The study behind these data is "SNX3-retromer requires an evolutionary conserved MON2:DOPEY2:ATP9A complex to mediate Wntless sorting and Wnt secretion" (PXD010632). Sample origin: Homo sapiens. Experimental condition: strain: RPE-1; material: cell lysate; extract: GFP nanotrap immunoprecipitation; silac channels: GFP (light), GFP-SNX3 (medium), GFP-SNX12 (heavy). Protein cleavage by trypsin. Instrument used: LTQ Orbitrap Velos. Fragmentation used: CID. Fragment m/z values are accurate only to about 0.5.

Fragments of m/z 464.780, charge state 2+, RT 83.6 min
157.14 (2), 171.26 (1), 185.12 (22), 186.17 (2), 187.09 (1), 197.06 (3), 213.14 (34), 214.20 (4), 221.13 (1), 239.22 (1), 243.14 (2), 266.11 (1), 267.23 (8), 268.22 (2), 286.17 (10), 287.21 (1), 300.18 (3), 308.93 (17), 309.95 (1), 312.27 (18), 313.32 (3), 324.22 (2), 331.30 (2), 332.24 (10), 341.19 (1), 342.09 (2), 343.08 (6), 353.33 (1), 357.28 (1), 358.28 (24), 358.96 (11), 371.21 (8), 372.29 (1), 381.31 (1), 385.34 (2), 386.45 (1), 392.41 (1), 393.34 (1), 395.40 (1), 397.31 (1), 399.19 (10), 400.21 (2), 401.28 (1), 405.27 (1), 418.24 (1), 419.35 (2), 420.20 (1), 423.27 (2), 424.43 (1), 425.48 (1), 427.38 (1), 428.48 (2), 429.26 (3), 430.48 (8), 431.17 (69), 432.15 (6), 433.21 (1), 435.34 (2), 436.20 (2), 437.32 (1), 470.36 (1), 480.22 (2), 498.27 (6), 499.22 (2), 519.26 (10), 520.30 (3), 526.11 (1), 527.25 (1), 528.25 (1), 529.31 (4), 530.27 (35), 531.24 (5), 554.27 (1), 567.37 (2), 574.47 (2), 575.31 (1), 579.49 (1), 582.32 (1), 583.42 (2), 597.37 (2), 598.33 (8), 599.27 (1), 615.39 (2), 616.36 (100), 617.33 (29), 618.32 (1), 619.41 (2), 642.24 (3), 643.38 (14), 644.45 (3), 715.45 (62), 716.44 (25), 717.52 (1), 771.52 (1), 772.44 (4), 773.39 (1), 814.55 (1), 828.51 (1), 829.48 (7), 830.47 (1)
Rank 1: VGEIVVFR(+10.01)
P(correct): 0.99
Modified residues: a heavy SILAC label on R8 | Formula: C37[13C]6H71N7[15N]4O11 | Theoretical neutral mass: 927.5417 Da | Organism: Homo sapiens
Explained peaks:
b2: 157.14
y1: 185.12
b3: 286.17
y2: 332.24
a4: 371.21
b4: 399.19
b4 iso1: 400.21
y3: 431.17
y3 iso1: 432.15
b5: 498.27
b5 iso1: 499.22
y4: 530.27
y4 iso1: 531.24
b6: 597.37
y5: 643.38
y5 iso1: 644.45
y6: 772.44
y6 iso1: 773.39
y7: 829.48
y7 iso1: 830.47